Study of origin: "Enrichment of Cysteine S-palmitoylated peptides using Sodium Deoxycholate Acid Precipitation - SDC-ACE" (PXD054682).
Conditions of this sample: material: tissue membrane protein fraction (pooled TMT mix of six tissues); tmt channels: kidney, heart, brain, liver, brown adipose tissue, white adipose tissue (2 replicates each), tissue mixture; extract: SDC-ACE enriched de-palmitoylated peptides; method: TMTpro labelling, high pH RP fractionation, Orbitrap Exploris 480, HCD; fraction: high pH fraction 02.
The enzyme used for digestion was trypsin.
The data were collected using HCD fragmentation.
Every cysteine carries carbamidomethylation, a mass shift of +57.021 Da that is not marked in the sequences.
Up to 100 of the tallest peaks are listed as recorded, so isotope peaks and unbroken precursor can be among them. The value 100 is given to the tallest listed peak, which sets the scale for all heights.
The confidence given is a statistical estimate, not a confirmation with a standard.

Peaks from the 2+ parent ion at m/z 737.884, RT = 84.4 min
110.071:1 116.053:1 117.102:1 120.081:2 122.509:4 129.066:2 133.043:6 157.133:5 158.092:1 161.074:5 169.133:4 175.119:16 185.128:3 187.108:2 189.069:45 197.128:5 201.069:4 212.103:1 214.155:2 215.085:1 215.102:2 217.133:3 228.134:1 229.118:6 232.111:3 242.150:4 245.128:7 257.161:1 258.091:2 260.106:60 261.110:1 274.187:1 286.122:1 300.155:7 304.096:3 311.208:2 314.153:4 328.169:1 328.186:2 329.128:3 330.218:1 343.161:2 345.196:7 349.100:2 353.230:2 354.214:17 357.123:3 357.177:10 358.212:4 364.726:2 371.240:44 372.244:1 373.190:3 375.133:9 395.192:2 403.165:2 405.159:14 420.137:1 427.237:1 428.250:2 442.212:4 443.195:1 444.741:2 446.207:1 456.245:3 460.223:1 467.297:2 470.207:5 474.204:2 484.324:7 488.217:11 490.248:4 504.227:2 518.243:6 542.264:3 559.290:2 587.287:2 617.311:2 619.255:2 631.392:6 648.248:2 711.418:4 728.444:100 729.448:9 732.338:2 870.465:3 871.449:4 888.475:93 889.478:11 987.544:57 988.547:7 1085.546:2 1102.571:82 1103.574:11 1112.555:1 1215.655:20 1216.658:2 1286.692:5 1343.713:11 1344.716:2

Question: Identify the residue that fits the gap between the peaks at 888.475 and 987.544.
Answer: Measured gap 99.069 versus residue mass 99.068: a match to valine (V).

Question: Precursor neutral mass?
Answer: (m/z − 1.00728) × 2 = 1473.753 Da.

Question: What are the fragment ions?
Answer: 120.081 (imm(F)), 129.066 (internal GA), 133.043 (imm(C(cam))), 157.133 (internal AL-CO), 158.092 (y1-NH3), 161.074 (a2), 169.133 (internal PV-CO), 175.119 (y1), 185.128 (internal AL), 187.108 (internal DV-CO), 189.069 (b2), 197.128 (internal PV), 215.102 (internal DV), 217.133 (internal PF-CO), 229.118 (internal LD), 232.111 (a3), 242.150 (internal GAL), 245.128 (internal PF), 257.161 (y2-NH3), 258.091 (internal CP), 260.106 (b3), 261.110 (b3 isotope), 274.187 (y2), 300.155 (internal ALD), 328.186 (internal LDV), 345.196 (a4), 353.230 (y3-H2O), 354.214 (y3-NH3), 357.177 (internal GALD), 358.212 (internal PFI), 364.726 (y6++), 371.240 (y3), 372.244 (y3 isotope), 373.190 (b4), 375.133 (internal DVC), 405.159 (internal CPF), 444.741 (y7++), 460.223 (a5), 467.297 (y4-NH3), 470.207 (b5-H2O), 484.324 (y4), 488.217 (b5), 504.227 (internal VCPF), 518.243 (internal CPFI), 559.290 (a6), 587.287 (b6), 631.392 (y5), 711.418 (y6-NH3), 728.444 (y6), 729.448 (y6 isotope), 871.449 (y7-NH3), 888.475 (y7), 889.478 (y7 isotope), 987.544 (y8), 988.547 (y8 isotope), 1085.546 (y9-NH3), 1102.571 (y9), 1103.574 (y9 isotope), 1215.655 (y10), 1216.658 (y10 isotope), 1286.692 (y11), 1343.713 (y12), 1344.716 (y12 isotope)

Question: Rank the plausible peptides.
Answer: MGALDVCPFIPVR
P(correct): 99%
Could also be: n/a

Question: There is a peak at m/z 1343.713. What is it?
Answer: The peak at m/z 1343.713 is assigned to y12, which represents the last 12 residues (GALDVCPFIPVR), charge 1+.

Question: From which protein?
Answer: Formimidoyltransferase-cyclodeaminase (Ftcd, Q91XD4, Mus musculus), residues 85 to 97.

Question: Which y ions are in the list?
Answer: y1, y2, y3, y4, y5, y6, y7, y8, y9, y10, y11 and y12.